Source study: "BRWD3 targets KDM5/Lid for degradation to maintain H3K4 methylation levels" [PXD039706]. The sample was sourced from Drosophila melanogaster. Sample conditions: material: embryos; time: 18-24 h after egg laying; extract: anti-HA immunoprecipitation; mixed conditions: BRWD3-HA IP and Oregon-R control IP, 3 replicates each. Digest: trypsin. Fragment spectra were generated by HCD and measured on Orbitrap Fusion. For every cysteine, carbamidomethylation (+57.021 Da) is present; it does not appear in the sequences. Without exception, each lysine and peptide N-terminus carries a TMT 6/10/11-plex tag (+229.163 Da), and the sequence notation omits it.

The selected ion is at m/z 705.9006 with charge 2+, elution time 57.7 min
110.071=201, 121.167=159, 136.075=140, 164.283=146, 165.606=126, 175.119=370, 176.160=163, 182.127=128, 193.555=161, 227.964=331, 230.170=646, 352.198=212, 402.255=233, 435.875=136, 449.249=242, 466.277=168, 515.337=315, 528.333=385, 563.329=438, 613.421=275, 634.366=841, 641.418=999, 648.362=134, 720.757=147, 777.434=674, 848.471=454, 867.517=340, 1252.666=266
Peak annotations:
175.12 y_1
466.28 y_4
563.33 y_5
634.37 y_6
402.26 b_2
515.34 b_3
777.43 b_5
848.47 b_6
352.20 y_3-NH3
449.25 y_4-NH3
230.17 intact tag
Potential peptides:
#1 TAIFDAPPPPR - secure, 99%
Mods: only the fixed ones
Chemical formula: C63[13C]4H104N15[15N]O17
Calculated mass: 1409.7870 Da
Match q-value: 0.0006
Protein: RE24907p (Saf-B, Q8IGV1)
Protein positions: 692-702
Species: Drosophila melanogaster
Measured neutral mass: 1409.787 Da